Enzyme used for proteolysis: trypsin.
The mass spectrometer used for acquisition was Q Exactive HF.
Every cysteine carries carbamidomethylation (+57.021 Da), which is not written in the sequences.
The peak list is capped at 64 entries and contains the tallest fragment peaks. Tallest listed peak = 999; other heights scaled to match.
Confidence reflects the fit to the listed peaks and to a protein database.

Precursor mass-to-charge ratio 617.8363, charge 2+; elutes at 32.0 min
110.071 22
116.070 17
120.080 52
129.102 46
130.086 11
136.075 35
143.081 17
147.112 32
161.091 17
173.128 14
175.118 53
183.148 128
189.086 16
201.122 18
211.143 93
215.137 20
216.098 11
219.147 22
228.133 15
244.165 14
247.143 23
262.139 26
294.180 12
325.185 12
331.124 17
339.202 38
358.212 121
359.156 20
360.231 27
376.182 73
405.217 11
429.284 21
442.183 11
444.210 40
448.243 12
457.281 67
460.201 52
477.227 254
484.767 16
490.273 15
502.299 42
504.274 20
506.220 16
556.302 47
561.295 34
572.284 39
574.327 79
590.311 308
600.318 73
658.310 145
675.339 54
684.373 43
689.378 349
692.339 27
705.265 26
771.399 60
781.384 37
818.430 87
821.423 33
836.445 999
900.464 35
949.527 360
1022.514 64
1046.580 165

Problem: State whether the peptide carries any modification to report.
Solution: None.

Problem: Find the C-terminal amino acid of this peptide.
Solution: Lysine, i.e. K.

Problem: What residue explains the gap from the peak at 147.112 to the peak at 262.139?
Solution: Gap 115.027: aspartate (D), residue mass 115.027.

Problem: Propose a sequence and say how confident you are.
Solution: STPLFVITNDK
P(correct): 0.99
Not ruled out: none

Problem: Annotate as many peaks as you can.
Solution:
  120.080 imm(F)
  129.102 y1-H2O
  130.086 y1-NH3
  147.112 y1
  161.091 a2
  183.148 PL-CO internal
  189.086 b2
  211.143 PL internal
  215.137 IT internal
  216.098 TN internal
  219.147 FV-CO internal
  247.143 FV internal
  262.139 y2
  331.124 TND internal
  358.212 PLF internal
  359.156 y3-NH3
  376.182 y3
  457.281 PLFV internal
  460.201 y4-NH3
  477.227 y4
  590.311 y5
  689.378 y6
  818.430 y7-H2O
  836.445 y7
  949.527 y8
  1046.580 y9

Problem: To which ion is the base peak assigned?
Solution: Assignment for m/z 836.445: y7, i.e. the last 7 residues (FVITNDK), charge 1+.

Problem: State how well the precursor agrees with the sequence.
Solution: Calculated m/z 617.8375 implies an error of -2.0 ppm.